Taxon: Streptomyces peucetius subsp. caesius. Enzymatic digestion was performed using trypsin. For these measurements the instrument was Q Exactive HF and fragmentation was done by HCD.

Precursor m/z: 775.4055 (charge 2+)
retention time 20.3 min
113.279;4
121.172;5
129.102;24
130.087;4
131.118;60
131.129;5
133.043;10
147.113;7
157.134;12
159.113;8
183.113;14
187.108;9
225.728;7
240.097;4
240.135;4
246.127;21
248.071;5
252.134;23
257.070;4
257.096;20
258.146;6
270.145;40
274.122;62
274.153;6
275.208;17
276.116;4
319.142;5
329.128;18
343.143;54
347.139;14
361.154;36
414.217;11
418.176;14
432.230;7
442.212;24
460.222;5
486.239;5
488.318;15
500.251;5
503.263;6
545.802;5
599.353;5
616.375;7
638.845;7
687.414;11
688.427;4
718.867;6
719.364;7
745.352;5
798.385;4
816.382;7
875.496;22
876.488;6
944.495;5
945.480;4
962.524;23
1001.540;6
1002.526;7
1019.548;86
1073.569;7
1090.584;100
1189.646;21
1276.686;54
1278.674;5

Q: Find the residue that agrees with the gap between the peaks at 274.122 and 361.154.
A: Gap: 87.032 | Match: serine (S) | Residue mass: 87.032

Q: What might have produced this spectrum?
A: LC[+57.0215]SVAGSTSAQNVKK
ID confidence: very high

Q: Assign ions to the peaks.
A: 147.113 (y_1 +K); 275.208 (y_2 +K); 488.318 (y_4 +NV); 616.375 (y_5 +Q); 687.414 (y_6 +A); 875.496 (y_8 +TS); 962.524 (y_9 +S); 1019.548 (y_10 +G); 1090.584 (y_11 +A); 545.802 (y_11^2+); 1189.646 (y_12 +V); 1276.686 (y_13 +S); 638.845 (y_13^2+); 718.867 (y_14^2+ +C[+57.0215]); 274.122 (b_2 +LC[+57.0215]); 361.154 (b_3 +S); 460.222 (b_4 +V); 129.102 (y_1-H2O); 130.087 (y_1-NH3); 599.353 (y_5-NH3); 1001.540 (y_10-H2O); 1002.526 (y_10-NH3); 1073.569 (y_11-NH3); 343.143 (b_3-H2O); 442.212 (b_4-H2O); 246.127 (a_2); 432.230 (a_4); 159.113 (int. SV-CO); 187.108 (int. SV); 240.135 (int. SVA-H2O); 248.071 (int. C[+57.0215]S); 258.146 (int. SVA); 329.128 (int. C[+57.0215]SV-H2O); 347.139 (int. C[+57.0215]SV); 418.176 (int. C[+57.0215]SVA); 133.043 (imm. C(cam)); 719.364 (y_14^2+ iso1)

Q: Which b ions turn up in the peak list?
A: b2, b3 and b4.

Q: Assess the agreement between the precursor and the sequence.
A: Since the calculated m/z is 775.4038, the error works out to +2.2 ppm.